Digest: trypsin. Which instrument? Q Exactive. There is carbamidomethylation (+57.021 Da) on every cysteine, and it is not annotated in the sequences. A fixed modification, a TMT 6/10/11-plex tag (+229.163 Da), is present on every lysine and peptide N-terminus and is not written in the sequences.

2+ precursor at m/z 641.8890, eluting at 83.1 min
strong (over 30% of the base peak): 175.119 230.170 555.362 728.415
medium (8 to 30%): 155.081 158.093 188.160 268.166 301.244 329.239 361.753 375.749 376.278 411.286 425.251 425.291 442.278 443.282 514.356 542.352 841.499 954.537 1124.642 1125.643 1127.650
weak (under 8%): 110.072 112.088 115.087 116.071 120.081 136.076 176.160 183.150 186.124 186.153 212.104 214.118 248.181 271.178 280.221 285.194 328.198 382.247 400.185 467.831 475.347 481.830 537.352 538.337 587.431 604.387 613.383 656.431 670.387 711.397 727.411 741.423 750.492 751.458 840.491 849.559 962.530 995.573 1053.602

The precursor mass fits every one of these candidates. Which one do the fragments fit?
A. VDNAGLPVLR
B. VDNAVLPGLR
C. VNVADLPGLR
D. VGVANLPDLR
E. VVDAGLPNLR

Option C, VNVADLPGLR. Compare the matched b and y ions: 4 for A, 8 for B, 14 for C, 5 for D and 4 for E.

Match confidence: 0.99
Fragment ions:
175.119	y1
442.278	y4
555.362	y5
670.387	y6
741.423	y7
840.491	y8
954.537	y9
329.239	b1
443.282	b2
542.352	b3
613.383	b4
728.415	b5
841.499	b6
995.573	b8
158.093	y1-NH3
271.178	y2-NH3
328.198	y3-NH3
425.251	y4-NH3
538.337	y5-NH3
301.244	a1
514.356	a3
155.081	int. PG
186.124	int. NV-CO
214.118	int. NV
268.166	int. LPG
400.185	int. NVAD
112.088	R-NH3 immonium
230.170	cleaved tag